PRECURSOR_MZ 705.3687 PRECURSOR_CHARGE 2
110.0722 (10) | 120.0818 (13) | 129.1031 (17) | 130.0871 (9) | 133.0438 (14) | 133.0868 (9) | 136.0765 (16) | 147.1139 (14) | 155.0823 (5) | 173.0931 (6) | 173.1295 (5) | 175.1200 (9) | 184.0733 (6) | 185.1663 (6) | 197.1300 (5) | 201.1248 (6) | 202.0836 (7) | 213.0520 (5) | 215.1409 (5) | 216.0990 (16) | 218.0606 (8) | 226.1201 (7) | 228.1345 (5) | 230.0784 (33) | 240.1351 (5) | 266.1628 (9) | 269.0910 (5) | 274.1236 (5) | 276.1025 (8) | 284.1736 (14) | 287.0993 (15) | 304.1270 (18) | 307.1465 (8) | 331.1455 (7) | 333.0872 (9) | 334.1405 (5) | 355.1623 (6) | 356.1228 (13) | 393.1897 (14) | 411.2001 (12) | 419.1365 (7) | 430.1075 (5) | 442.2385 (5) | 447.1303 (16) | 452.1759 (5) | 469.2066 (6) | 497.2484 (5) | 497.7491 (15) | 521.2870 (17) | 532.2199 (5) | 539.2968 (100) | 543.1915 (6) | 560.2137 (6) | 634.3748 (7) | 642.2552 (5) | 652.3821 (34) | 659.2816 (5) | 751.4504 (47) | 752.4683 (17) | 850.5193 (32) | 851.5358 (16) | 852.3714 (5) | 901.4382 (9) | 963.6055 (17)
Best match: NN(deam)GC(cam)LVVLPGTHK, probability 95%
Mods: deamidation on N2 and carbamidomethylation on C4 | Chemical formula: C60H100N18O19S | Theoretical neutral mass: 1408.7133 Da | Share of listed intensity explained: 66% | Cleavages seen: 10 of 12
Peak annotations:
m/z 147.1139: y1
m/z 284.1736: y2
m/z 442.2385: y4
m/z 539.2968: y5
m/z 652.3821: y6
m/z 751.4504: y7
m/z 850.5193: y8
m/z 963.6055: y9
m/z 230.0784: b2
m/z 287.0993: b3
m/z 447.1303: b4
m/z 560.2137: b5
m/z 659.2816: b6
m/z 129.1031: y1-H2O
m/z 130.0871: y1-NH3
m/z 266.1628: y2-H2O
m/z 521.2870: y5-H2O
m/z 634.3748: y6-H2O
m/z 213.0520: b2-NH3
m/z 269.0910: b3-H2O
m/z 430.1075: b4-NH3
m/z 543.1915: b5-NH3
m/z 642.2552: b6-NH3
m/z 202.0836: a2
m/z 419.1365: a4
m/z 532.2199: a5
m/z 155.0823: internal PG
m/z 218.0606: internal GC(cam)
m/z 274.1236: internal C(cam)L
m/z 331.1455: internal GC(cam)L
m/z 333.0872: internal N(deam)GC(cam)
m/z 393.1897: internal PGTH
m/z 110.0722: immonium H
m/z 133.0438: immonium C(cam)

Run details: Organism of origin: Homo sapiens. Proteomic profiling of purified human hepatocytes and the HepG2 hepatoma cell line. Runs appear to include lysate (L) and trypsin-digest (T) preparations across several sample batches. Experimental condition: method: Q Exactive, LC-MS/MS. Proteins were cut into peptides with trypsin. Fragmentation method: HCD.